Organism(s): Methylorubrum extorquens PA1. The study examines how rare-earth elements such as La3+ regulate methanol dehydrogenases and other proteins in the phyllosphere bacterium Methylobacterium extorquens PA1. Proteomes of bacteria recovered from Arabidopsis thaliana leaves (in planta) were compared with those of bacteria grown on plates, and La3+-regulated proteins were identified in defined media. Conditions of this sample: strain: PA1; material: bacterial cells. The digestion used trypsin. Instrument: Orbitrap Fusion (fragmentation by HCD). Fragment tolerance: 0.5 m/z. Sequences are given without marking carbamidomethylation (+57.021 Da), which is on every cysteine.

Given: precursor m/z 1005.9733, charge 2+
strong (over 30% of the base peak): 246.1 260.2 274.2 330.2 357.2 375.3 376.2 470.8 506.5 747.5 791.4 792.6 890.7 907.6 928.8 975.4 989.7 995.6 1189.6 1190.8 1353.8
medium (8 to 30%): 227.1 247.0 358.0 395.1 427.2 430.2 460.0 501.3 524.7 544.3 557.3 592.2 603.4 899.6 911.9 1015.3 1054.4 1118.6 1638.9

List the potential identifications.
CLTMGCVAEVVMDDGLIK (prob. 99%)

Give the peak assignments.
[(260.2, "y2 +IK"), (430.2, "y4 +GL"), (791.4, "y7 +MDD"), (890.7, "y8 +V"), (989.7, "y9 +V"), (1118.6, "y10 +E"), (1189.6, "y11 +A"), (274.2, "b2 +CL"), (375.3, "b3 +T"), (506.5, "b4 +M"), (1638.9, "b15"), (357.2, "b3-18"), (246.1, "a2")]

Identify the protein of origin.
Invasion associated locus B family protein (TK0001_5749, A0A2N9AYD7), residues 126 to 143; it is shared, with other genes numbering 1.

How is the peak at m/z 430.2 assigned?
The peak at m/z 430.2 belongs to y4, i.e. the last 4 residues (GLIK), charge 1+.